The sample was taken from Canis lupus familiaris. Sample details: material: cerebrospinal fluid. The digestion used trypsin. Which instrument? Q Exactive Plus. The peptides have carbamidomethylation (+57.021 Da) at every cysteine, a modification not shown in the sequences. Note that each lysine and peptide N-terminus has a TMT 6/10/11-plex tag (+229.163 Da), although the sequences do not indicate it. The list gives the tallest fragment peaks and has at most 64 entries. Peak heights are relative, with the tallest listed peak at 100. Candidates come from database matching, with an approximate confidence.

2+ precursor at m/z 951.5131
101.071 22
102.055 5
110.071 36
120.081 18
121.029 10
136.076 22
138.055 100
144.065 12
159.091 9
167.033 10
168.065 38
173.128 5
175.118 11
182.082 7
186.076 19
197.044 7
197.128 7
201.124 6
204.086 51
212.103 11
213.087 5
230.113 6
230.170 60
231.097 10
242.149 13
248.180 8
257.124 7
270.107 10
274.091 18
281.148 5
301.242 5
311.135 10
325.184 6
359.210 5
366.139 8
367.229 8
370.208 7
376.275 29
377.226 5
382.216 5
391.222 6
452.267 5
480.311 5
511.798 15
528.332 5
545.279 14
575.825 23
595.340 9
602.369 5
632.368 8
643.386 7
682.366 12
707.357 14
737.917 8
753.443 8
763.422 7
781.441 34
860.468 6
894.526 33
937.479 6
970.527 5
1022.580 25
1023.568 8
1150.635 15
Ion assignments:
| m/z | ion |
|---|---|
| 101.071 | immonium Q |
| 102.055 | immonium E |
| 110.071 | immonium H |
| 136.076 | immonium Y |
| 182.082 | y1 |
| 230.170 | whole tag |
| 281.148 | y2 |
| 367.229 | b1 |
| 370.208 | int LQQ |
| 480.311 | b2 |
| 511.798 | b7²⁺ |
| 575.825 | b8²⁺ |
| 595.340 | b3 |
| 632.368 | b9²⁺ |
| 682.366 | b4 |
| 737.917 | b11-H2O²⁺ |
| 753.443 | a5 |
| 763.422 | b5-H2O |
| 781.441 | b5 |
| 894.526 | b6 |
| 1022.580 | b7 |
| 1150.635 | b8 |
Best match: HLDSVLQQLQTEVY, probability 99%
Monoisotopic mass: 1901.0097 Da
Precursor mass error: +1.0 ppm
Matched intensity: 41%
Backbone bonds with an ion: 11 of 13
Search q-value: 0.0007
Species: Canis lupus
Peptide ends: one end was not made by the enzyme